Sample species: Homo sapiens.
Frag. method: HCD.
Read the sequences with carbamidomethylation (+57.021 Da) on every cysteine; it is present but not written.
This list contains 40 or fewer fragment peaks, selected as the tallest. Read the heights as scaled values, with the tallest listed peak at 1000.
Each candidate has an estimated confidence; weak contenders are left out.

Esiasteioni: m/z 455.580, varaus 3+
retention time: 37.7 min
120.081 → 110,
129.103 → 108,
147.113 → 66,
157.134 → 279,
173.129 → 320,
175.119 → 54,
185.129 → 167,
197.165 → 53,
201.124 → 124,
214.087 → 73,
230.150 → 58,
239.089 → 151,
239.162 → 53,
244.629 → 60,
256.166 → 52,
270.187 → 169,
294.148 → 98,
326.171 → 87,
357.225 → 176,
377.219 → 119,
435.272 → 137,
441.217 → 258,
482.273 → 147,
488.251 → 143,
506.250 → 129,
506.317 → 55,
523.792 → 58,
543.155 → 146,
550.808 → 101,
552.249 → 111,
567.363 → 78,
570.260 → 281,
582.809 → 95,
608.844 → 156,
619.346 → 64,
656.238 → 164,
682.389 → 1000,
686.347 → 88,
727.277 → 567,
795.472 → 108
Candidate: SLRPLDLEFM(ox)K
Probability correct: 50%
Alternatives: SLRPLDIEFM(ox)K 50%
Mass alone cannot separate the I and L versions.
Assignments (top candidate): b(6) at 682.389, a(2) at 173.129, y(4) at 570.260, y(3) at 441.217, b(3) at 357.225, internal RPLD at 482.273, b(2) at 201.124, y(3)-CH4SO at 377.219, y(4)-H2O at 552.249, Imm-F at 120.081, b(7) at 795.472, y(1)-H2O at 129.103, y(9)-CH4SO^2+ at 550.808, y(2) at 294.148, y(9)^2+ at 582.809, internal PLD at 326.171, b(5) at 567.363, y(1) at 147.113, y(5)-CH4SO at 619.346, y(2)-CH4SO at 230.150